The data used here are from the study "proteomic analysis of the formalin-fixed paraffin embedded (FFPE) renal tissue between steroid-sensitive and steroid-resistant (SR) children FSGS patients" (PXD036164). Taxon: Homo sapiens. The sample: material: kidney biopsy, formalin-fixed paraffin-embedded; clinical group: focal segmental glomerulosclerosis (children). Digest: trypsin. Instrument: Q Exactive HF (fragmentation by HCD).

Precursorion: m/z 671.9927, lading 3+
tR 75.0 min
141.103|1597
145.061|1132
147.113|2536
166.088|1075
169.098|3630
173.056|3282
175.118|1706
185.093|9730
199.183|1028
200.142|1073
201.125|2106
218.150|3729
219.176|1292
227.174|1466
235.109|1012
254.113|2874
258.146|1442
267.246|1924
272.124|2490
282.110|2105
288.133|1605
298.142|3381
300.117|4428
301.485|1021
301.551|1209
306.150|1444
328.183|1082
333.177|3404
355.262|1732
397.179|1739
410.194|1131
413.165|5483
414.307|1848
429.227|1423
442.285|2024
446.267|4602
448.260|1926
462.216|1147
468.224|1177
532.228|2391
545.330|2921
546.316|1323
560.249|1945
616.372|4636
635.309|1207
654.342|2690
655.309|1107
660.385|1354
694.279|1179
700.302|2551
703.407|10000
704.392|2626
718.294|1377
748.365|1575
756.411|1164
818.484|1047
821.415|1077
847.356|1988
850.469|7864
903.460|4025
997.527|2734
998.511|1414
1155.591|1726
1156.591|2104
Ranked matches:
#1 [+27.9949]-VGDPAEDFGTFFSAVIDAK: 0.85
Elemental formula: C92H132N20O31 | Calculated monoisotopic mass: 2012.9367 Da | Mass error: +9.7 ppm | Explained intensity: 61% | Bond coverage: 13 of 18 | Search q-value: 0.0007 | Protein match: Delta-1-pyrroline-5-carboxylate dehydrogenase, mitochondrial (ALDH4A1, P30038) | Protein's organism: Homo sapiens | Observed mass: 2012.956 Da | Residues whose order the peaks leave open: V1-G2, A5-F8, G9-T10
What each peak is:
141.103|1597 = int(PA-CO)
145.061|1132 = int(GD-CO)
147.113|2536 = y1
166.088|1075 = unknown
169.098|3630 = int(PA)
173.056|3282 = int(GD)
175.118|1706 = unknown
185.093|9730 = b2
199.183|1028 = unknown
200.142|1073 = y2-H2O
201.125|2106 = y2-NH3
218.150|3729 = y2
219.176|1292 = unknown
227.174|1466 = unknown
235.109|1012 = int(FS)
254.113|2874 = unknown
258.146|1442 = int(SAV)
267.246|1924 = unknown
272.124|2490 = a3
282.110|2105 = b3-H2O
288.133|1605 = unknown
298.142|3381 = int(PAE)
300.117|4428 = b3
301.485|1021 = unknown
301.551|1209 = unknown
306.150|1444 = unknown
328.183|1082 = unknown
333.177|3404 = y3
355.262|1732 = unknown
397.179|1739 = b4
410.194|1131 = unknown
413.165|5483 = int(DPAE)
414.307|1848 = unknown
429.227|1423 = y4-NH3
442.285|2024 = unknown
446.267|4602 = y4
448.260|1926 = unknown
462.216|1147 = unknown
468.224|1177 = unknown
532.228|2391 = unknown
545.330|2921 = y5
546.316|1323 = unknown
560.249|1945 = unknown
616.372|4636 = y6
635.309|1207 = unknown
654.342|2690 = unknown
655.309|1107 = unknown
660.385|1354 = unknown
694.279|1179 = b7-H2O
700.302|2551 = unknown
703.407|10000 = y7
704.392|2626 = unknown
718.294|1377 = unknown
748.365|1575 = unknown
756.411|1164 = unknown
818.484|1047 = unknown
821.415|1077 = unknown
847.356|1988 = unknown
850.469|7864 = y8
903.460|4025 = unknown
997.527|2734 = y9
998.511|1414 = unknown
1155.591|1726 = y11
1156.591|2104 = y11+i